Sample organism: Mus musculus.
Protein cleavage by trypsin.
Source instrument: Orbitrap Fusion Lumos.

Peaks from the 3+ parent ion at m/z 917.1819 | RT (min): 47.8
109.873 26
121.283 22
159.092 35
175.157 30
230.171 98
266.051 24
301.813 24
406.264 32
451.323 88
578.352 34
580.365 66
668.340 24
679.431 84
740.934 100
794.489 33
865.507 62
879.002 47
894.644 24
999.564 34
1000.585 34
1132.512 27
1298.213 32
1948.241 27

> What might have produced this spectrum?
[+304.2071]-TTSK[+304.2071]EPLDFEQWVEK[+304.2071]
Posterior probability: 99%

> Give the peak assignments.
159.092 (W immonium), 406.264 (b1), 451.323 (y1), 578.352 (b5^2+), 580.365 (y2), 679.431 (y3), 740.934 (b8^2+), 865.507 (y4), 879.002 (b10^2+)